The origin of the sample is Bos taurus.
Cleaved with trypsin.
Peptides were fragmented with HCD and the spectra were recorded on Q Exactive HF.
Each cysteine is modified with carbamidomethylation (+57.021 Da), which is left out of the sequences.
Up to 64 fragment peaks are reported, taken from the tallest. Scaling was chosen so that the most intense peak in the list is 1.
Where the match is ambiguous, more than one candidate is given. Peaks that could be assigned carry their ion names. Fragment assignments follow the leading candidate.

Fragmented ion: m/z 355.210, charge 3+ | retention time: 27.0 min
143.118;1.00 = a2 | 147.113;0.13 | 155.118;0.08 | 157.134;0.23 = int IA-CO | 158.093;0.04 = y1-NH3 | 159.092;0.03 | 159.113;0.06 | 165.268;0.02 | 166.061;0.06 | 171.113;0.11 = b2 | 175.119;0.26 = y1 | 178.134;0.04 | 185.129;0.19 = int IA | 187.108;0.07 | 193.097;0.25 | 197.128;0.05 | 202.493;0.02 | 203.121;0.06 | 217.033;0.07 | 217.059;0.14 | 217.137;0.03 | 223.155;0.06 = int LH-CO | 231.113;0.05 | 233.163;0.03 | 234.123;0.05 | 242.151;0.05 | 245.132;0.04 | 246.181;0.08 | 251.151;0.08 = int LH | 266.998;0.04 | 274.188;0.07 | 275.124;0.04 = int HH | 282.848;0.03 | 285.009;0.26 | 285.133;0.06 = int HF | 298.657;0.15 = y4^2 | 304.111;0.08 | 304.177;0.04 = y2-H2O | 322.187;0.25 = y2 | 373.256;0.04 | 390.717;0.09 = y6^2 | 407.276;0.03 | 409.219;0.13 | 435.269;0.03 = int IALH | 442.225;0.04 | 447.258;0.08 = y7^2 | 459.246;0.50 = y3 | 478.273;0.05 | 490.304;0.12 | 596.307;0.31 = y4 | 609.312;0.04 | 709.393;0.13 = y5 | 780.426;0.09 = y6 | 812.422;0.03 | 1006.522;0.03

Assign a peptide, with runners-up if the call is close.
{"GIIALHHFR": "very high"}

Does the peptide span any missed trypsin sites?
No.

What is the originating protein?
ATP synthase subunit s, mitochondrial (DMAC2L, P22027), residues 155 to 163.

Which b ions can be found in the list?
b2.

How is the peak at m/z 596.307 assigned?
m/z 596.307 = y4; the last 4 residues (HHFR), charge 1+.